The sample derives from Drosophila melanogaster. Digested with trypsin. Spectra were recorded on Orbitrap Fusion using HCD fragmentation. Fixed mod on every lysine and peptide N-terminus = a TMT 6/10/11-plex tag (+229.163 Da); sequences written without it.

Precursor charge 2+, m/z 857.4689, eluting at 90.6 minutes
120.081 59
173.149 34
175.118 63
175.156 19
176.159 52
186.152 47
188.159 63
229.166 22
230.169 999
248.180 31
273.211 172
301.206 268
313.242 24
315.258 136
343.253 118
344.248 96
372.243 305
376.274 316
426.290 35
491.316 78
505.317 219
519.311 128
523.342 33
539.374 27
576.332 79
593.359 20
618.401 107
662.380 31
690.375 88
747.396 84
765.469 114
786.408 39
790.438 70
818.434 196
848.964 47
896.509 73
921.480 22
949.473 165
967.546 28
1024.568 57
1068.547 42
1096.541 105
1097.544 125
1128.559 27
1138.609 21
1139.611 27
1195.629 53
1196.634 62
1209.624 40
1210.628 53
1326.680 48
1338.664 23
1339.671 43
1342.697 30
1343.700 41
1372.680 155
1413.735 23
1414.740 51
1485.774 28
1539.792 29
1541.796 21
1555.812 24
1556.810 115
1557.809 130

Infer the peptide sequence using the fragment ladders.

The precursor has m/z 857.4689 and charge 2+, which gives a neutral mass of 1712.923 Da.

y ladder (C-terminus first), start = water + proton (19.018):
y1 376.274: +357.256 = K(+229.16)
y2 505.317: +129.043 = E
y3 618.401: +113.084 = L/I
y4 765.469: +147.068 = F
y5 896.509: +131.040 = M
y6 967.546: +71.037 = A
y7 1024.568: +57.022 = G
y8 1138.609: +114.041 = N
y9 1195.629: +57.020 = G
y10 1342.697: +147.068 = F
y11 1413.735: +71.038 = A
Step from the last y ion to MH+: 300.20 = A with the terminal +229.16

b fragments, read from the N-terminus, starting with one proton (1.007):
b1 301.206: +300.199 = A with the terminal +229.16
b2 372.243: +71.037 = A
b3 519.311: +147.068 = F
b4 576.332: +57.021 = G
b5 690.375: +114.043 = N
b6 747.396: +57.021 = G
b7 818.434: +71.038 = A
b8 949.473: +131.039 = M
b9 1096.541: +147.068 = F
b10 1209.624: +113.083 = L/I
b11 1338.664: +129.040 = E
MH+ - H2O - last b ion: 357.26 = K(+229.16)

Record: peptide AAFGNGAMFIEK, matched; mass 1712.933 Da, calculated. Note that the steps do not separate L from I.

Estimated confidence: very strong
Matched peaks: 376.274 -> y1, 505.317 -> y2, 618.401 -> y3, 765.469 -> y4, 896.509 -> y5, 967.546 -> y6, 1024.568 -> y7, 1138.609 -> y8, 1195.629 -> y9, 1342.697 -> y10, 1413.735 -> y11, 301.206 -> b1, 372.243 -> b2, 519.311 -> b3, 576.332 -> b4, 690.375 -> b5, 747.396 -> b6, 818.434 -> b7, 949.473 -> b8, 1096.541 -> b9, 1209.624 -> b10, 1338.664 -> b11, 273.211 -> a1, 344.248 -> a2, 491.316 -> a3, 662.380 -> a5, 790.438 -> a7, 921.480 -> a8, 1068.547 -> a9, 848.964 -> prec-NH3(2+), 120.081 -> imm. F, 230.169 -> tag ion, 1097.544 -> b9 M+1, 1139.611 -> y8 M+1, 1196.634 -> y9 M+1, 1210.628 -> b10 M+1, 1343.700 -> y10 M+1